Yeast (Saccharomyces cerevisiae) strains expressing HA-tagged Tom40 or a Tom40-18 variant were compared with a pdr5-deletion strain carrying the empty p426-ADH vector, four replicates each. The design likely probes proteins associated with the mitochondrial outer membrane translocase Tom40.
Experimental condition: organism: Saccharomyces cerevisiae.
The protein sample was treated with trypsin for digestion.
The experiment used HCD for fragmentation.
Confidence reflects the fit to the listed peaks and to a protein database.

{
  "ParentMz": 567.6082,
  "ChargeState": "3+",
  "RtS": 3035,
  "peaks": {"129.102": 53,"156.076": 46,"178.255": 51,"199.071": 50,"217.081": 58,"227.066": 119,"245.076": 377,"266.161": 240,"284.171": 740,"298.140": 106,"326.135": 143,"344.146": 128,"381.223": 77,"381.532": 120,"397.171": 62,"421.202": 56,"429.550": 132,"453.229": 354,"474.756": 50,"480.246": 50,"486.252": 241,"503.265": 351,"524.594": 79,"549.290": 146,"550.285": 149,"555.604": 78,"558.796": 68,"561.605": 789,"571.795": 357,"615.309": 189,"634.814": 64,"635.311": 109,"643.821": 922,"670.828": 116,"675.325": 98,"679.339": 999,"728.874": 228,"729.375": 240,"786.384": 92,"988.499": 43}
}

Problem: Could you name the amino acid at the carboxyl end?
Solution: R, arginine.

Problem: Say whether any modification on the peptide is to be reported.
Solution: None.

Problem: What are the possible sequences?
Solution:
  EDVAGSHGSFTNARPR (99%)

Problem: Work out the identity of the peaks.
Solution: {"a2": 217.081, "b2-H2O": 227.066, "b2": 245.076, "b3-H2O": 326.135, "b3": 344.146, "b4-H2O": 397.171, "y13³⁺": 453.229, "y8²⁺": 474.756, "y14³⁺": 486.252, "y9²⁺": 503.265, "y15³⁺": 524.594, "p-H2O³⁺": 561.605, "y10²⁺": 571.795, "y11²⁺": 615.309, "y12-H2O²⁺": 634.814, "y12-NH3²⁺": 635.311, "y12²⁺": 643.821, "y13-NH3²⁺": 670.828, "y13²⁺": 679.339, "y14²⁺": 728.874, "y14²⁺+i": 729.375, "y15²⁺": 786.384, "y9-NH3": 988.499}